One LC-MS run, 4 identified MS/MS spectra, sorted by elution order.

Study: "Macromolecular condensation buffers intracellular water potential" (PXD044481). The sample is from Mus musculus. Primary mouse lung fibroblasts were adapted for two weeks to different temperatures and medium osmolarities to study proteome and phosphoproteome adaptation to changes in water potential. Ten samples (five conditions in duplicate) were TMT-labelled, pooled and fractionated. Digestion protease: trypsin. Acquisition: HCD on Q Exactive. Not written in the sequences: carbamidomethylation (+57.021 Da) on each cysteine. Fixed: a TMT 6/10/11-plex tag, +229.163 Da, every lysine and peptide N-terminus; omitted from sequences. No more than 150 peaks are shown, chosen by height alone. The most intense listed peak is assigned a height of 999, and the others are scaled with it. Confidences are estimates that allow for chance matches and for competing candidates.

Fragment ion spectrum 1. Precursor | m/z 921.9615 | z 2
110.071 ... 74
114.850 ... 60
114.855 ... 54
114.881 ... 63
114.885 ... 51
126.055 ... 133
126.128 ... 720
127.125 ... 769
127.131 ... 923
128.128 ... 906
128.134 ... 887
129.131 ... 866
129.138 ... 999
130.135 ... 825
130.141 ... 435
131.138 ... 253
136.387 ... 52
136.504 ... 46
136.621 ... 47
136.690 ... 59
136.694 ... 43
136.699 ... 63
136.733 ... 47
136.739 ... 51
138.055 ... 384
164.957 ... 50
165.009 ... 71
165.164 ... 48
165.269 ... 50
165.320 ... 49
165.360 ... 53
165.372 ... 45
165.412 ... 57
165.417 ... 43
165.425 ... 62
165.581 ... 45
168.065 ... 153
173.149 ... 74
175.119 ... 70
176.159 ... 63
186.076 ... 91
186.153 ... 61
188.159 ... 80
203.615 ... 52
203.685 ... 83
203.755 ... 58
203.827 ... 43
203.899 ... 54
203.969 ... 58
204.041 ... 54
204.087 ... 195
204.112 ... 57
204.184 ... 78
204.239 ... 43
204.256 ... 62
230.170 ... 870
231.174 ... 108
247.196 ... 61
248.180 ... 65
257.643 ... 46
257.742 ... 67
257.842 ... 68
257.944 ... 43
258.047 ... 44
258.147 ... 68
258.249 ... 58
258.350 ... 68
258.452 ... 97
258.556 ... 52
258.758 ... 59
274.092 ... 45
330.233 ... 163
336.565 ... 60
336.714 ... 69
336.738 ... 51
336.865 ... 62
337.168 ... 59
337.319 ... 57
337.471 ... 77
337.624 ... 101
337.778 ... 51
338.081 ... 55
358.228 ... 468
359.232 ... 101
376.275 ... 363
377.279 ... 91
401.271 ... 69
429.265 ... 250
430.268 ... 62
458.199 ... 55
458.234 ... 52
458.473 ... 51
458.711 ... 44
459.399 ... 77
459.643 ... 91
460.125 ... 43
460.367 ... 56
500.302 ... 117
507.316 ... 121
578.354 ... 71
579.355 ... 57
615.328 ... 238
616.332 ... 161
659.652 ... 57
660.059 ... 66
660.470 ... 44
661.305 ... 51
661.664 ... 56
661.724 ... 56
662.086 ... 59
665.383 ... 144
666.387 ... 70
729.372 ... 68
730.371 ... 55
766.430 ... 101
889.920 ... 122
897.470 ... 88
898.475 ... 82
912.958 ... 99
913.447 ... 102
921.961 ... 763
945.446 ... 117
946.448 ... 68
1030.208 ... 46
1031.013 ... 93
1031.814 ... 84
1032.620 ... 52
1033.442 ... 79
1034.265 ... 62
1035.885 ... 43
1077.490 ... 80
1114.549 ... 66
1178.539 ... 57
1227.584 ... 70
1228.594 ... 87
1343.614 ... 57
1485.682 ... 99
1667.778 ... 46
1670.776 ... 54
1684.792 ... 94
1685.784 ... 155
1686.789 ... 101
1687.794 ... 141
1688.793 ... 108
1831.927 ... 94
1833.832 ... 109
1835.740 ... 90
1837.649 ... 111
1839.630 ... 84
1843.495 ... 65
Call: QAADNSEMTSAMK picked at isotope +1 (99%)
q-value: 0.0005; Source protein: Transcriptional regulator ATRX (Atrx, Q61687); Location: 377-389; Species: Mus musculus; Order not fixed by the main ion series: S6-E7
Fragment assignments:
376.275 → y1
507.316 → y2
578.354 → y3
665.383 → y4
766.430 → y5
897.470 → y6
1227.584 → y9
358.228 → b1
429.265 → b2
500.302 → b3
615.328 → b4
729.372 → b5
945.446 → b7
330.233 → a1
401.271 → a2
230.170 → whole tag
126.128 → tag reporter
127.125 → tag reporter
127.131 → tag reporter
128.128 → tag reporter
128.134 → tag reporter
129.131 → tag reporter
129.138 → tag reporter
130.135 → tag reporter
130.141 → tag reporter
131.138 → tag reporter
231.174 → whole tag 13C
359.232 → b1 13C
377.279 → y1 13C
430.268 → b2 13C
579.355 → y3 13C
616.332 → b4 13C
666.387 → y4 13C
730.371 → b5 13C
898.475 → y6 13C
946.448 → b7 13C
1228.594 → y9 13C

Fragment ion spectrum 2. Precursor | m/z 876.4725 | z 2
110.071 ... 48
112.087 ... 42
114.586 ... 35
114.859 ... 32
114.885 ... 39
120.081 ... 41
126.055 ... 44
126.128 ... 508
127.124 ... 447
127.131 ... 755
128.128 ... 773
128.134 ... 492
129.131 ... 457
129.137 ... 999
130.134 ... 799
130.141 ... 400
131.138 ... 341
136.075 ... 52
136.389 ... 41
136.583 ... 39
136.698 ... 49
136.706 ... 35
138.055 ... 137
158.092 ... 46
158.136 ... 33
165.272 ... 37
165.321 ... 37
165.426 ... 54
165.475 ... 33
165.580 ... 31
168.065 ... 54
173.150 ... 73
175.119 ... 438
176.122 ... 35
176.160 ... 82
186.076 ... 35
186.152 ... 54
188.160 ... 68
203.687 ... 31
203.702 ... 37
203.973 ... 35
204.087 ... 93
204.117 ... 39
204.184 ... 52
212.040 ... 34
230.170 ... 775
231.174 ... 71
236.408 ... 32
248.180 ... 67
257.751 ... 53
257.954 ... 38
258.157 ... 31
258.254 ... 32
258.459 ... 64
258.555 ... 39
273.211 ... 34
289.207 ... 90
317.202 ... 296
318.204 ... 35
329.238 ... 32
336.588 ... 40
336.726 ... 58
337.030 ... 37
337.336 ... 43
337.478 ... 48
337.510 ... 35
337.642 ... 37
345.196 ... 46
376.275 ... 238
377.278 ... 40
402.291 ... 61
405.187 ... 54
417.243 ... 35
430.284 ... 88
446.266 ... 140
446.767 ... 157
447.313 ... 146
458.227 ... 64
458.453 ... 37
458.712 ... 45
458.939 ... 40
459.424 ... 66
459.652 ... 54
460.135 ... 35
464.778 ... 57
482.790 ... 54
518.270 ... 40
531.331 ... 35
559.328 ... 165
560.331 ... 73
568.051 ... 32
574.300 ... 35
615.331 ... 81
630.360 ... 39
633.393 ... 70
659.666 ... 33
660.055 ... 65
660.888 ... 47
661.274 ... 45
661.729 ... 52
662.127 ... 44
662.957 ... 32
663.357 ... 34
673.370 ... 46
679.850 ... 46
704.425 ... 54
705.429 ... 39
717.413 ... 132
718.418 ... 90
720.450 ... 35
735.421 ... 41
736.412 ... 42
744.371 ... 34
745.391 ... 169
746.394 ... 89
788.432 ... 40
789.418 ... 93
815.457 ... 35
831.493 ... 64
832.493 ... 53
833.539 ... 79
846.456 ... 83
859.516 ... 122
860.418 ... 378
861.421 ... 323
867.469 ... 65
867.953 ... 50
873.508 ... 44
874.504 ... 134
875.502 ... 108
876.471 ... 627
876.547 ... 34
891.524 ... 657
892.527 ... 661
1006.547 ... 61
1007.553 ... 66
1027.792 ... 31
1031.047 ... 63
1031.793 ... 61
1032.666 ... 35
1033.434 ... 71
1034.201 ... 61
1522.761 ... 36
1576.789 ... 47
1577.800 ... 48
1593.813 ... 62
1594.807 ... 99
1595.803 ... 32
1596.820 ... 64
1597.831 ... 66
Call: SIEADDPFKDR picked at isotope +1 (99%)
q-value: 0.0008; Source protein: SPARC related modular calcium binding 1 (Smoc1, A0A0R4J1E4); Location: 310-320; Species: Mus musculus; Order not fixed by the main ion series: P7-D10
Fragment assignments:
175.119 → y1
891.524 → y5
446.266 → y5++
1006.547 → y6
317.202 → b1
430.284 → b2
559.328 → b3
630.360 → b4
745.391 → b5
860.418 → b6
158.092 → y1-NH3
873.508 → y5-H2O
874.504 → y5-NH3
289.207 → a1
402.291 → a2
531.331 → a3
717.413 → int DPFK
112.087 → imm R-NH3
120.081 → imm F
230.170 → whole tag
126.128 → tag reporter
127.124 → tag reporter
127.131 → tag reporter
128.128 → tag reporter
128.134 → tag reporter
129.131 → tag reporter
129.137 → tag reporter
130.134 → tag reporter
130.141 → tag reporter
131.138 → tag reporter
176.122 → y1 13C
231.174 → whole tag 13C
318.204 → b1 13C
446.767 → y5++ 13C
560.331 → b3 13C
718.418 → int DPFK 13C
746.394 → b5 13C
861.421 → b6 13C
875.502 → y5-NH3 13C
892.527 → y5 13C
1007.553 → y6 13C

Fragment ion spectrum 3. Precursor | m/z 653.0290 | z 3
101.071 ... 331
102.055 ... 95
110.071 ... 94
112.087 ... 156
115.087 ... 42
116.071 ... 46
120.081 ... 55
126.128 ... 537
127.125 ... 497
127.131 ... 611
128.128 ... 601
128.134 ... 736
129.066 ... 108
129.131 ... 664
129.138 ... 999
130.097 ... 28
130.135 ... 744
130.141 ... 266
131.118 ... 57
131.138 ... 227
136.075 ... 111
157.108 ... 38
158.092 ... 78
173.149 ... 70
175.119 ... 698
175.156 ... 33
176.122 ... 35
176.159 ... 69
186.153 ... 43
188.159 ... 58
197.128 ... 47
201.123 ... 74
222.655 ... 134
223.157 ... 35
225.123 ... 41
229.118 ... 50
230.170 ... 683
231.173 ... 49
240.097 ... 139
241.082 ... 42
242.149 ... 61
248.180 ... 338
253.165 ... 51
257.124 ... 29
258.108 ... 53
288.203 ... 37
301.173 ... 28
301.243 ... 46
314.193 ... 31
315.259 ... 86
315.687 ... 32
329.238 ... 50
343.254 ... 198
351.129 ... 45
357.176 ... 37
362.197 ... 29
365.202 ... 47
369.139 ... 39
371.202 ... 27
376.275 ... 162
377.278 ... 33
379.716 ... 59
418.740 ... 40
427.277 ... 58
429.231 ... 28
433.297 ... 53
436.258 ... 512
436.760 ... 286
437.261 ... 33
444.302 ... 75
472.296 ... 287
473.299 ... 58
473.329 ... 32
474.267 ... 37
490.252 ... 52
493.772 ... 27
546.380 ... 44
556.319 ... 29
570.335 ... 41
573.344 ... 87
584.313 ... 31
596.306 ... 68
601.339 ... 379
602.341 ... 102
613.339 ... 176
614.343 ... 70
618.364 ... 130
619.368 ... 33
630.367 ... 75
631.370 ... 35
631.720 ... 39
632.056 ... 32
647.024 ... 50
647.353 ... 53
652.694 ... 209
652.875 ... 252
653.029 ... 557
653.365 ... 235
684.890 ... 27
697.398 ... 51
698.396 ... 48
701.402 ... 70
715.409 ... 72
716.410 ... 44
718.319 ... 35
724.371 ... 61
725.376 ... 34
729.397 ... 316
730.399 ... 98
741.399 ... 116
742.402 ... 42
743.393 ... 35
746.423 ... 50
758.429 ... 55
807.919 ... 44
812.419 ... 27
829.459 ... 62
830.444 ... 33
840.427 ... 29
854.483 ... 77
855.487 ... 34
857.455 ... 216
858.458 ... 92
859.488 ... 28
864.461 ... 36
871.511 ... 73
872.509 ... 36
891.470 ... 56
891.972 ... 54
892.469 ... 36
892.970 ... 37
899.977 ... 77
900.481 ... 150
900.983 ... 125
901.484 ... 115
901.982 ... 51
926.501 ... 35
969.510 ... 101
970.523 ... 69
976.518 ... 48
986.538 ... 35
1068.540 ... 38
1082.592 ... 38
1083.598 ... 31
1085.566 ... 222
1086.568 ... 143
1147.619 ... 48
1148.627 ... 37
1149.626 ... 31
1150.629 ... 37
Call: LEEQQLDLQGELRR picked at isotope +1 (99%)
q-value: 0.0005; Source protein: MICAL-like protein 2 (Micall2, Q3TN34); Location: 913-926; Species: Mus musculus; Order not fixed by the main ion series: L12-R13
Fragment assignments:
175.119 → y1
444.302 → y3
222.655 → y3++
573.344 → y4
630.367 → y5
315.687 → y5++
758.429 → y6
379.716 → y6++
871.511 → y7
436.258 → y7++
986.538 → y8
493.772 → y8++
343.254 → b1
472.296 → b2
601.339 → b3
729.397 → b4
857.455 → b5
1085.566 → b7
157.108 → y1-H2O
158.092 → y1-NH3
314.193 → y2-NH3
427.277 → y3-NH3
556.319 → y4-NH3
613.339 → y5-NH3
741.399 → y6-NH3
371.202 → y6-NH3++
854.483 → y7-NH3
969.510 → y8-NH3
1082.592 → y9-NH3
840.427 → b5-NH3
1068.540 → b7-NH3
315.259 → a1
701.402 → a4
829.459 → a5
647.024 → precursor-NH3+++
652.694 → precursor+++
201.123 → int LD-CO
229.118 → int LD
240.097 → int EQ-H2O
242.149 → int QL
257.124 → int QQ
258.108 → int EQ
357.176 → int QLD
101.071 → imm Q
102.055 → imm E
112.087 → imm R-NH3
230.170 → whole tag
126.128 → tag reporter
127.125 → tag reporter
127.131 → tag reporter
128.128 → tag reporter
128.134 → tag reporter
129.131 → tag reporter
129.138 → tag reporter
130.135 → tag reporter
130.141 → tag reporter
131.138 → tag reporter
176.122 → y1 13C
223.157 → y3++ 13C
231.173 → whole tag 13C
436.760 → y7++ 13C
437.261 → y7++ 13C2
473.299 → b2 13C
602.341 → b3 13C
614.343 → y5-NH3 13C
631.370 → y5 13C
647.353 → precursor-NH3+++ 13C
653.029 → precursor+++ 13C
653.365 → precursor+++ 13C2
730.399 → b4 13C
742.402 → y6-NH3 13C
855.487 → y7-NH3 13C
858.458 → b5 13C
872.509 → y7 13C
1083.598 → y9-NH3 13C
1086.568 → b7 13C

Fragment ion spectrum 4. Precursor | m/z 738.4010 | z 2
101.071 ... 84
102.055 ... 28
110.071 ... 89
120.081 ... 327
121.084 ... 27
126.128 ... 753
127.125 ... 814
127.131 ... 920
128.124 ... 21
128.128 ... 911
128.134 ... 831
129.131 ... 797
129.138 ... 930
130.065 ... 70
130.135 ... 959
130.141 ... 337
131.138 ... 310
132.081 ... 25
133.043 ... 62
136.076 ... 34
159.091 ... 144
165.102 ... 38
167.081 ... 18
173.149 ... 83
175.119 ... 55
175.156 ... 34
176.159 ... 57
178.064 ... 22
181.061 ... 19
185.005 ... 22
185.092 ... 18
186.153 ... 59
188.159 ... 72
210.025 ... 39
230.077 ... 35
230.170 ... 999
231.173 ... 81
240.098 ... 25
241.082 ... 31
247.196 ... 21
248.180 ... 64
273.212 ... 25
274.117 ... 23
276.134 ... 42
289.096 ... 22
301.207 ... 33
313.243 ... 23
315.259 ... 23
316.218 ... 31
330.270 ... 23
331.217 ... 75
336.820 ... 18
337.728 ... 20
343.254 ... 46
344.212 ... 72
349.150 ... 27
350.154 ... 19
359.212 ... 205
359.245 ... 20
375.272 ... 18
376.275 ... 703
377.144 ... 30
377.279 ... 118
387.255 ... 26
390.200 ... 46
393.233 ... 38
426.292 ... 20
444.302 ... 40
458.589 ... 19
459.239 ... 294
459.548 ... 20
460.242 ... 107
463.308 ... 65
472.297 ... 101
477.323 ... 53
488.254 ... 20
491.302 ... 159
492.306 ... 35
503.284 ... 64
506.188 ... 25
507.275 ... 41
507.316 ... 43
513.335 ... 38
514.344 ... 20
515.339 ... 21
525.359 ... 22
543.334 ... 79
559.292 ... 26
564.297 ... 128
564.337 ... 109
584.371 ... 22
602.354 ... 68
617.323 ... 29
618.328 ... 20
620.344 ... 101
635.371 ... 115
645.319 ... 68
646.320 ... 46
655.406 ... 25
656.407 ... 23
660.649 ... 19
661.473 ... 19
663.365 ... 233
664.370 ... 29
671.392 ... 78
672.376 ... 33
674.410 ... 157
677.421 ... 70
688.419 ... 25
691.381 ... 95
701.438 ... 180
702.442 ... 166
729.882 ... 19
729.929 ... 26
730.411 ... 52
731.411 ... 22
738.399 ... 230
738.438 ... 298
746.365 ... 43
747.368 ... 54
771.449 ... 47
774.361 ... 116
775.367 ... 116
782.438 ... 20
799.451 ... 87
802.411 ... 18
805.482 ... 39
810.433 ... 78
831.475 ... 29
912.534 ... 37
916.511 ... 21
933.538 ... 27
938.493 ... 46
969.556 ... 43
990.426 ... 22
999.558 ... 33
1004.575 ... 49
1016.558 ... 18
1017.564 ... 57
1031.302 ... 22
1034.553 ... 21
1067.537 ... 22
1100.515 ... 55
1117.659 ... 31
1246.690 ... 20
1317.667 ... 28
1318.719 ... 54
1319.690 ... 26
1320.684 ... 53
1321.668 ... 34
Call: NDWEPLDK picked at isotope +1 (98%)
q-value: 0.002; Source protein: Sorbin and SH3 domain-containing protein 1 (Sorbs1, Q62417); Location: 303-310; Species: Mus musculus; Order not fixed by the main ion series: P5-L6
Fragment assignments:
376.275 → y1
491.302 → y2
701.438 → y4
1016.558 → y6
344.212 → b1
459.239 → b2
645.319 → b3
774.361 → b4
359.245 → y1-NH3
316.218 → a1
617.323 → a3
746.365 → a4
102.055 → imm E
159.091 → imm W
230.170 → whole tag
126.128 → tag reporter
127.125 → tag reporter
127.131 → tag reporter
128.124 → tag reporter
128.128 → tag reporter
128.134 → tag reporter
129.131 → tag reporter
129.138 → tag reporter
130.135 → tag reporter
130.141 → tag reporter
131.138 → tag reporter
231.173 → whole tag 13C
377.279 → y1 13C
460.242 → b2 13C
492.306 → y2 13C
618.328 → a3 13C
646.320 → b3 13C
702.442 → y4 13C
747.368 → a4 13C
775.367 → b4 13C
1017.564 → y6 13C